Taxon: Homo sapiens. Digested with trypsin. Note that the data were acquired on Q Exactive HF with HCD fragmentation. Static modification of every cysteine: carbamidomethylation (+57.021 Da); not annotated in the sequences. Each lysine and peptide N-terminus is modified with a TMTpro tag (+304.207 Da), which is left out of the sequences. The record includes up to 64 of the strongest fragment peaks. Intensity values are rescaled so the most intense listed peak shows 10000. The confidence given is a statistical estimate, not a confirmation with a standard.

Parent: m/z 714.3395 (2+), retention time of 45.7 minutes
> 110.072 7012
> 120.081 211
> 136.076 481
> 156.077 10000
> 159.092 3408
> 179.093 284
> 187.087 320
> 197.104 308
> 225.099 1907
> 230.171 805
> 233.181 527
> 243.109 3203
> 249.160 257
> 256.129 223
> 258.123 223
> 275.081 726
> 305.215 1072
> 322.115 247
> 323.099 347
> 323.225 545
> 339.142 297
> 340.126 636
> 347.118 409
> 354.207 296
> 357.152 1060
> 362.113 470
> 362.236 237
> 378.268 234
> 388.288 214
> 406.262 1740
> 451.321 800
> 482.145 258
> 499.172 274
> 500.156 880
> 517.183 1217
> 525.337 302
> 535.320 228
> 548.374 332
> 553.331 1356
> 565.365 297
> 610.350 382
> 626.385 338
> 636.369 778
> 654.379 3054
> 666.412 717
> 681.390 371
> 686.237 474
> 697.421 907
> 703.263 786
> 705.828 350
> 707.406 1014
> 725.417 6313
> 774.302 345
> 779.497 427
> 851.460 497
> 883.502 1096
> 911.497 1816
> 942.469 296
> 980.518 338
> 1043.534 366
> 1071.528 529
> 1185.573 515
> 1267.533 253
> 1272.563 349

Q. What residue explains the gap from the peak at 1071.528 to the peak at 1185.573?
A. A difference of 114.045 is observed; it matches asparagine (N), residue mass 114.043.

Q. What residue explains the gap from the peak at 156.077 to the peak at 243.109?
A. The difference is 87.032, which corresponds to serine (S), residue mass 87.032.

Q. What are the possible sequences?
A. TFTAWCNSH
Probability: 99%

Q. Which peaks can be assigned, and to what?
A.
  110.072 immonium H
  120.081 immonium F
  156.077 y1
  159.092 immonium W
  225.099 y2-H2O
  243.109 y2
  258.123 int AW
  275.081 int CN
  305.215 cleaved tag
  339.142 y3-H2O
  340.126 y3-NH3
  347.118 int WC
  357.152 y3
  362.113 int CNS
  378.268 a1
  406.262 b1
  499.172 y4-H2O
  500.156 y4-NH3
  517.183 y4
  525.337 a2
  535.320 b2-H2O
  553.331 b2
  626.385 a3
  636.369 b3-H2O
  654.379 b3
  686.237 y5-NH3
  697.421 a4
  703.263 y5
  705.828 precursor-NH3^2
  707.406 b4-H2O
  725.417 b4
  774.302 y6
  883.502 a5
  911.497 b5
  1043.534 a6
  1071.528 b6
  1185.573 b7

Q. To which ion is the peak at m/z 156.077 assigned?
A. What appears at m/z 156.077 is y1, namely the last residue (H), charge 1+.

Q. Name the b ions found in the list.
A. b1, b2, b3, b4, b5, b6 and b7.

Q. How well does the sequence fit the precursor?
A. Error in ppm: +1.4 (calculated m/z 714.3385).

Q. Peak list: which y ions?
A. y1, y2, y3, y4, y5 and y6.